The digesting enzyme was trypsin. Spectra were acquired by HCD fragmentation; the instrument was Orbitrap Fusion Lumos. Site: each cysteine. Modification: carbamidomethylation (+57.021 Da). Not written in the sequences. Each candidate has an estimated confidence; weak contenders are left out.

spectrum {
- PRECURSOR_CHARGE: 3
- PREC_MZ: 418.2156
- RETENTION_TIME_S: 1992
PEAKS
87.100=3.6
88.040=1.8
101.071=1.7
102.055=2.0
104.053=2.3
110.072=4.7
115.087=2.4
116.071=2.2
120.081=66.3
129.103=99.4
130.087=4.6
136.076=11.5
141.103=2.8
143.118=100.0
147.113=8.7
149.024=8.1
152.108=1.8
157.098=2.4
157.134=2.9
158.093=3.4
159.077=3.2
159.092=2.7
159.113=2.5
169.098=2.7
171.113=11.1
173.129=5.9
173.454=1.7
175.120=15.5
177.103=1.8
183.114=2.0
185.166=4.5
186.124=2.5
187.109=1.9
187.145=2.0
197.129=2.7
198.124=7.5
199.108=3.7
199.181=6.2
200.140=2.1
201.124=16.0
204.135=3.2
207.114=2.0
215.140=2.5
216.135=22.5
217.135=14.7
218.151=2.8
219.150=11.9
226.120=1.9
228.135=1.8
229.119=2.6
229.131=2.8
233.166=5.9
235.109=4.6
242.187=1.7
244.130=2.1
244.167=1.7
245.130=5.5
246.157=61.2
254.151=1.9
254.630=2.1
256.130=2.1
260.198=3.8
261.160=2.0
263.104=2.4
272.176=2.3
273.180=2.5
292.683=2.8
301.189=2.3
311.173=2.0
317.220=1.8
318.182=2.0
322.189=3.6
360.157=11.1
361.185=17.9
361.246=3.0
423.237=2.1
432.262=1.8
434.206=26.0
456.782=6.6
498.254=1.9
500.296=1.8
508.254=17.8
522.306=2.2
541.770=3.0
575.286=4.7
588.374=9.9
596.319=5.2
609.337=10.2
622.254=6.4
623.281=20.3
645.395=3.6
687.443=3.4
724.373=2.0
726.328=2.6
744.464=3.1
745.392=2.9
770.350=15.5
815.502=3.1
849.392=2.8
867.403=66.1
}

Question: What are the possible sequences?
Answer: GLSKPFDFDAR
Assignment confidence: firm, 99%

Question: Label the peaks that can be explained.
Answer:
88.040: imm D
120.081: imm F
143.118: a2+
158.093: y1-NH3+
171.113: b2+
173.129: internal LS-CO
175.120: y1+
183.114: internal LS-H2O
198.124: internal SK-H2O
201.124: internal LS
216.135: internal SK
217.135: internal PF-CO
229.131: y2-NH3+
235.109: internal FD-CO
245.130: internal PF
246.157: y2+
254.630: y4++
263.104: internal FD
360.157: internal PFD
361.185: y3+
434.206: y7++
498.254: y8++
508.254: y4+
541.770: y9++
622.254: internal PFDFD
623.281: y5+
745.392: b7+
770.350: y6+
849.392: y7-H2O+
867.403: y7+

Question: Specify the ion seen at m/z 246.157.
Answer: mz=246.157; ion=y2+; description=the last 2 residues (AR), charge 1+

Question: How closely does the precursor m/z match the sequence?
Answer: Calculated m/z 418.2155 implies an error of +0.1 ppm.